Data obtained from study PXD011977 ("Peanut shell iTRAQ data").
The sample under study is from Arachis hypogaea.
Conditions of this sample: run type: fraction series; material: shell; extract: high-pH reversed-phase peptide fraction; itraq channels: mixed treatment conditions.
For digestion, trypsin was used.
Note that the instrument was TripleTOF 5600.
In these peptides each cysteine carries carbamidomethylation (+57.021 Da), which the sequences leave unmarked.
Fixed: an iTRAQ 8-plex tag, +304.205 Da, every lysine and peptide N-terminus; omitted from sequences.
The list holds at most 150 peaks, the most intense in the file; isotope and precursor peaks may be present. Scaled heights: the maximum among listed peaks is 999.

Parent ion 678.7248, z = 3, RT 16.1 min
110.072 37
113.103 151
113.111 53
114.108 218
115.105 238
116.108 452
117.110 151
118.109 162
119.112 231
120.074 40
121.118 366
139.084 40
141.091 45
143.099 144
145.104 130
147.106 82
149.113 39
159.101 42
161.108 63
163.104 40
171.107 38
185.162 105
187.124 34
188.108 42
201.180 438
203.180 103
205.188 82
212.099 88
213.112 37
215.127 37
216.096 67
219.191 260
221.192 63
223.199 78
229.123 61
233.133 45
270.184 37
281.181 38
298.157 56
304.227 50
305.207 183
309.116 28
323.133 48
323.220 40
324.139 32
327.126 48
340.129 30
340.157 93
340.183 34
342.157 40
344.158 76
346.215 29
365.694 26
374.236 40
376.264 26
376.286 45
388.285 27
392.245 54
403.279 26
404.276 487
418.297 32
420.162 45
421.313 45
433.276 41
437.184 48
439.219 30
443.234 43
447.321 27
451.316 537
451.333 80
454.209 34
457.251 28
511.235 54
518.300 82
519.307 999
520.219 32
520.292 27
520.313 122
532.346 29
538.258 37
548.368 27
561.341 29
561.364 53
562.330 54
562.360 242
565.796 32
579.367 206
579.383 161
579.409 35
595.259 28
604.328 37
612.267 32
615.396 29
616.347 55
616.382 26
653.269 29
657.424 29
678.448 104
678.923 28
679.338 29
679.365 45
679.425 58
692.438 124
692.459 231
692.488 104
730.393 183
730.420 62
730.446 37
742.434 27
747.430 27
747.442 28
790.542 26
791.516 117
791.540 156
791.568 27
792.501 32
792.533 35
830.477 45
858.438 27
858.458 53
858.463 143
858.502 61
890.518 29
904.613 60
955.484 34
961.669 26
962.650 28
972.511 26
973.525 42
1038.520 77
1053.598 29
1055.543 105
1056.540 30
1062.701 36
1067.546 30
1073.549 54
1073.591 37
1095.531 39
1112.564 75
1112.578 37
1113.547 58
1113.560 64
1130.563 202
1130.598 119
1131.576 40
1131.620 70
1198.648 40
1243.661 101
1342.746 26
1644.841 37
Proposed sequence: VDPNQNTGIVIQK
Posterior probability: 0.99
Also possible: n/a
Calculated mass: 2033.1731 Da
Error: -10.1 ppm
Intensity explained: 51%
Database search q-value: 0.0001
Stretches of unproven order: none
Identified fragments: y1 = 451.316, y2 = 579.383, y3 = 692.459, y4 = 791.540, y5 = 904.613, y7 = 1062.701, b1 = 404.276, b2 = 519.307, b3 = 616.347, b4 = 730.393, b5 = 858.463, b6 = 972.511, b7 = 1073.549, b8 = 1130.563, b9 = 1243.661, b10 = 1342.746, y2-H2O = 561.364, y2-NH3 = 562.360, b6-NH3 = 955.484, b7-H2O = 1055.543, b8-H2O = 1112.564, b8-NH3 = 1113.547, a1 = 376.286, internal-NT = 216.096, internal-QNT = 344.158, reporter ion = 113.103, reporter ion = 113.111, reporter ion = 114.108, reporter ion = 115.105, reporter ion = 116.108, reporter ion = 117.110, reporter ion = 118.109, reporter ion = 119.112, reporter ion = 121.118, b2 iso1 = 520.313, b7-H2O iso1 = 1056.540, b8-H2O iso1 = 1113.560